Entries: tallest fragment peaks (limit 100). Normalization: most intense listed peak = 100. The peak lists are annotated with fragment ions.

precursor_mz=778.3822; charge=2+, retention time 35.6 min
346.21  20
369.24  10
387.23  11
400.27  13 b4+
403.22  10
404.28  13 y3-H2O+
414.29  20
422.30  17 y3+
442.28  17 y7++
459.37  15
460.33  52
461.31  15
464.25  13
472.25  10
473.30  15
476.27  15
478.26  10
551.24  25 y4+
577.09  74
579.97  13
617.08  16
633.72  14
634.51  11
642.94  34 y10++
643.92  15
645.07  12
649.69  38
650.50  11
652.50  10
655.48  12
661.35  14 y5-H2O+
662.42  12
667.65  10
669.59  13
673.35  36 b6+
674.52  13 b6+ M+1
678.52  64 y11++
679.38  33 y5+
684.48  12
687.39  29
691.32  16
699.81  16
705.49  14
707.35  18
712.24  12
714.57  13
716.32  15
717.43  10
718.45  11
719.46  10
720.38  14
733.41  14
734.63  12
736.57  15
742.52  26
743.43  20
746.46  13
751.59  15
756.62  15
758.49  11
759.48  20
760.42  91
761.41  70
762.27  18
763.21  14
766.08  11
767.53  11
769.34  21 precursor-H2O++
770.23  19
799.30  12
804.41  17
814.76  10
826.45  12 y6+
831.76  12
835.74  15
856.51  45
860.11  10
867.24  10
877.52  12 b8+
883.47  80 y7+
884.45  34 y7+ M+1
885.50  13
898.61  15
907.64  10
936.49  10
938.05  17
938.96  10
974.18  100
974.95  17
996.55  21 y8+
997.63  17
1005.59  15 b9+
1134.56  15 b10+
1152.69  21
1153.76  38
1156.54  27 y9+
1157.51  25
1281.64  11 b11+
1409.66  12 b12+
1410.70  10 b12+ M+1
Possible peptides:
- SLAQC[Carbamidomethyl]LGFQEFQK [firm, 99%]
Molecular formula: C69H106N18O21S
Theoretical neutral mass: 1554.7501 Da
Cleavages seen: 11 of 12
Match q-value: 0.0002
Protein: Spectrin beta chain (SPTB, A0A3Q2HTV6)
Location: 1163-1175

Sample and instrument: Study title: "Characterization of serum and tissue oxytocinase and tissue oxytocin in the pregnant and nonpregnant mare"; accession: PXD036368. Biological source: Equus caballus. The protease here was trypsin. Spectra were acquired on Orbitrap Fusion. Low-resolution MS/MS; allow 0.5 m/z on fragment masses.